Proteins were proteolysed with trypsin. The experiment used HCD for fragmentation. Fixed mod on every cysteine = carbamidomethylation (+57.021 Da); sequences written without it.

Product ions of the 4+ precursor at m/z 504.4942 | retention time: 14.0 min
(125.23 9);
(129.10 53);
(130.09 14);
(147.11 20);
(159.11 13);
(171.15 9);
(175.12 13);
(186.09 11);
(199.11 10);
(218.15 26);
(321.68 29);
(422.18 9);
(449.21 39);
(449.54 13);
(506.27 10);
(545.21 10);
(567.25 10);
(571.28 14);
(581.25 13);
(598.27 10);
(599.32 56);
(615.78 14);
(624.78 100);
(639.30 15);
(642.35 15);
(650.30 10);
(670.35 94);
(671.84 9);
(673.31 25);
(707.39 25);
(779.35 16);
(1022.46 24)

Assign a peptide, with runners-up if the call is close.
VVREDAPPEDKESESEAK 0.99

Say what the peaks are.
m/z 147.11: y1
m/z 218.15: y2
m/z 650.30: y6
m/z 779.35: y7
m/z 1022.46: y9
m/z 624.78: y11++
m/z 673.31: y12++
m/z 449.21: y12+++
m/z 639.30: y17+++
m/z 599.32: b5
m/z 670.35: b6
m/z 129.10: y1-H2O
m/z 130.09: y1-NH3
m/z 567.25: y10-H2O++
m/z 615.78: y11-H2O++
m/z 171.15: a2

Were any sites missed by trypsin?
The count is 2, after R3 and K11.